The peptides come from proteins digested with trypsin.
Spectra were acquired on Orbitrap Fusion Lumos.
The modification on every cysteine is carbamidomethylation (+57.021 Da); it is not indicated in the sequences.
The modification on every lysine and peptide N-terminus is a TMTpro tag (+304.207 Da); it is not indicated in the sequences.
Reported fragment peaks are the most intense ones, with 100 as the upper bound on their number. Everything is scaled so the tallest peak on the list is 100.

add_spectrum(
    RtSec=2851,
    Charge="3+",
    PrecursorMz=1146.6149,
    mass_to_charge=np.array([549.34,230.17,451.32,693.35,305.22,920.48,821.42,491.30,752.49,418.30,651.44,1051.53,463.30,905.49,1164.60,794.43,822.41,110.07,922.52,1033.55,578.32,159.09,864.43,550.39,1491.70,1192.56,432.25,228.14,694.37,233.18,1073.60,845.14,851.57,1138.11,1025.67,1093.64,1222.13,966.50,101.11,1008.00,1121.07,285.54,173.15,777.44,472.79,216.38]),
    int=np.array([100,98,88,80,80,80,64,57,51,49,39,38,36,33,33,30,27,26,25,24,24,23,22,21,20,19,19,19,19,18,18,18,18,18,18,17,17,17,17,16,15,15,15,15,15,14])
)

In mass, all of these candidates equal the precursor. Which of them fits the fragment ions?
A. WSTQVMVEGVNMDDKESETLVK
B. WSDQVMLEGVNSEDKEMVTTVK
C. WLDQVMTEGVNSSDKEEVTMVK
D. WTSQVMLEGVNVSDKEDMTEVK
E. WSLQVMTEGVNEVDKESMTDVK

Answer: B
Match counts for b and y ions: 4 for A, 11 for B, 3 for C, 4 for D and 4 for E.

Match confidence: confident
Annotation: 451.32 y1 | 693.35 b3 | 305.22 whole tag | 920.48 b5 | 821.42 b4 | 491.30 b1 | 752.49 y4 | 651.44 y3 | 1051.53 b6 | 463.30 a1 | 1164.60 b7 | 578.32 b2 | 159.09 imm. W | 550.39 y2 | 228.14 internal QV | 1093.64 y7-H2O